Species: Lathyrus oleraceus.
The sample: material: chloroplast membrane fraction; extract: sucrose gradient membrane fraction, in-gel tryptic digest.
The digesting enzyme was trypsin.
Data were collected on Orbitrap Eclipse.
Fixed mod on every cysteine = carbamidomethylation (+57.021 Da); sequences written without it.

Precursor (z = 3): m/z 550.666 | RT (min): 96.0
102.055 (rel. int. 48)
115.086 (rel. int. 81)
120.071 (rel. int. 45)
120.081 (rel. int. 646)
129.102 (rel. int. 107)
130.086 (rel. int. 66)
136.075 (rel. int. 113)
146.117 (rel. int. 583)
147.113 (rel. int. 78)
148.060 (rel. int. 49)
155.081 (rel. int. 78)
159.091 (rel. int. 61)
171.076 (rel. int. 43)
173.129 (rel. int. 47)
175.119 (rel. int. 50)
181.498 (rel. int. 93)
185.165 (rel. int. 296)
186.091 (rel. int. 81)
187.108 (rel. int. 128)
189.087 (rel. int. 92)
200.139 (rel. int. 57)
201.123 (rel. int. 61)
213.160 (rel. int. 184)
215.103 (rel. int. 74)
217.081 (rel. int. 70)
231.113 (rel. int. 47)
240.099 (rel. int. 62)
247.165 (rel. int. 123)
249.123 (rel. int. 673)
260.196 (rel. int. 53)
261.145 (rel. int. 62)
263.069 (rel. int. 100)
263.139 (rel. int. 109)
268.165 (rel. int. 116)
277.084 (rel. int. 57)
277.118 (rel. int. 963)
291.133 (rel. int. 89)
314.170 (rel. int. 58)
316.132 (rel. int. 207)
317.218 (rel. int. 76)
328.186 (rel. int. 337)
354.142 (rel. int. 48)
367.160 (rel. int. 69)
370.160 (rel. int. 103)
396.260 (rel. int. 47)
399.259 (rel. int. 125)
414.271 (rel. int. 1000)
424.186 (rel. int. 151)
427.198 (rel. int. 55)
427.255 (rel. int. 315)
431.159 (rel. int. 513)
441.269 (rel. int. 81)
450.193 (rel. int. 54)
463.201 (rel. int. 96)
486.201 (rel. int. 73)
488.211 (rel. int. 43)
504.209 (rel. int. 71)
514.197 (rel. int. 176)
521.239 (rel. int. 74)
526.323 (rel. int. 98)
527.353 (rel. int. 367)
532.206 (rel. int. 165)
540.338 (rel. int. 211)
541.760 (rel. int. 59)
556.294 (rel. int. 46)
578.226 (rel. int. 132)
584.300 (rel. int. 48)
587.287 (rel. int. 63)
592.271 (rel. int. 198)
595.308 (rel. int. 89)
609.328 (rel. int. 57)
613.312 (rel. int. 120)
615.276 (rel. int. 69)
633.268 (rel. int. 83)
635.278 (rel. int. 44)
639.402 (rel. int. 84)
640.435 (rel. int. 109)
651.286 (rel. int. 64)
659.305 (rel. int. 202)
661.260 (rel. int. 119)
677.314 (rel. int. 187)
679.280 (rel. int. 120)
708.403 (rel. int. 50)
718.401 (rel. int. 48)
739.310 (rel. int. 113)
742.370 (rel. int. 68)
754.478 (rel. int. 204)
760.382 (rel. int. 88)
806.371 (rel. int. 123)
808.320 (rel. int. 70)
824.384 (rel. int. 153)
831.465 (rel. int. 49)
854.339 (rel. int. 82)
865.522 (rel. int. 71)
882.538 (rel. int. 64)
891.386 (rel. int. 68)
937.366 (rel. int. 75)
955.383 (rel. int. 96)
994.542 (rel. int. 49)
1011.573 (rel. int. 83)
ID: IVDVLVEQNIIPGIK (confident)
Elemental formula: C76H132N18O22
Calculated mass: 1648.9764 Da
Bond coverage: 13 of 14
Precursor neutral mass: 1648.976 Da
What each peak is: 102.055 imm. E, 129.102 y1-H2O, 130.086 y1-NH3, 147.113 y1, 185.165 a2, 213.160 b2, 260.196 y2, 268.165 int(IPG), 314.170 int(VDV), 317.218 y3, 328.186 b3, 396.260 y4-H2O, 399.259 a4, 414.271 y4, 427.255 b4, 441.269 int(VLVE), 527.353 y5, 540.338 b5, 639.402 b6, 640.435 y6, 754.478 y7, 865.522 y8-NH3, 882.538 y8, 994.542 y9-NH3, 1011.573 y9